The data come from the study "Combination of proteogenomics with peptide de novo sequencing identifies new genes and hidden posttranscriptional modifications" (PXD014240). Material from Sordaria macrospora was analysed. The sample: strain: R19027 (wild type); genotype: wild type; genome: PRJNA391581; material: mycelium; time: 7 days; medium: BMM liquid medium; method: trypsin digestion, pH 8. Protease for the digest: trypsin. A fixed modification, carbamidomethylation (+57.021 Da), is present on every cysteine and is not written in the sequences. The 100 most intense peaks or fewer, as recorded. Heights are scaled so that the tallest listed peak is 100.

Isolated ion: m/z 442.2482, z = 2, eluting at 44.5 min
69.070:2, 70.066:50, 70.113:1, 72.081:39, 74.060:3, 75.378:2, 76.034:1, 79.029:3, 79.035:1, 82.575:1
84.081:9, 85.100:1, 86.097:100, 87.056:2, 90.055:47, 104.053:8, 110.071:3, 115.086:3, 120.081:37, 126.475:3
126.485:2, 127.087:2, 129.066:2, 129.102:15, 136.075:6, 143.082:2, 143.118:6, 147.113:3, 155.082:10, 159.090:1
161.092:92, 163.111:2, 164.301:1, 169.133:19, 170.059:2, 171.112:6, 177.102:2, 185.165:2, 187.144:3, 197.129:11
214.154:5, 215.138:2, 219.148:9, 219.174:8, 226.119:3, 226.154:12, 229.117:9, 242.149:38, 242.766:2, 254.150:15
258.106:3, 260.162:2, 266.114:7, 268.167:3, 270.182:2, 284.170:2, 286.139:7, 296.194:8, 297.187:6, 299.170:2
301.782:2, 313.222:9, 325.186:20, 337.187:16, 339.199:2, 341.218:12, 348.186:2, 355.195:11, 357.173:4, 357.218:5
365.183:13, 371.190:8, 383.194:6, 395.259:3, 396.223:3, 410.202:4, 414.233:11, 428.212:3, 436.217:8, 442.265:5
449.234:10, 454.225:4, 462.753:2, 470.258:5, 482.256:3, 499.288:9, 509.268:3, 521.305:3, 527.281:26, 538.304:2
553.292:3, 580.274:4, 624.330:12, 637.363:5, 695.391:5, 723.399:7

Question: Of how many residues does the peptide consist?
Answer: Number of residues: 10.

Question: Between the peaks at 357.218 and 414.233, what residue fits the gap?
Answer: The spacing of 57.015 matches glycine (G), whose residue mass is 57.021.

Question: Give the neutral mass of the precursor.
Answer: 882.482 Da, from (m/z − 1.00728) × 2.

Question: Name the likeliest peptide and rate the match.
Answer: AGIVEGPVAA
How sure: 0.99
Also possible: none found

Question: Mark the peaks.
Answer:
* 70.07 = imm. P
* 72.08 = imm. V
* 86.10 = imm. L/I
* 90.06 = y(1)
* 127.09 = int. GP-CO
* 129.07 = b(2)
* 143.08 = y(2)-H2O
* 143.12 = int. GI-CO
* 155.08 = int. GP
* 161.09 = y(2)
* 169.13 = int. PV-CO
* 171.11 = int. GI
* 197.13 = int. PV
* 214.15 = a(3)
* 229.12 = int. VE
* 242.15 = b(3)
* 254.15 = int. GPV
* 260.16 = y(3)
* 268.17 = int. PVA
* 270.18 = int. GIV
* 286.14 = int. VEG
* 313.22 = a(4)
* 325.19 = int. GPVA
* 341.22 = b(4)
* 357.22 = y(4)
* 383.19 = int. VEGP
* 414.23 = y(5)
* 442.27 = a(5)
* 470.26 = b(5)
* 499.29 = a(6)
* 509.27 = b(6)-H2O
* 527.28 = b(6)
* 624.33 = b(7)
* 723.40 = b(8)

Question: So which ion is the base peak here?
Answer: At m/z 86.097: imm. L/I, corresponding to the immonium ion of leucine or isoleucine.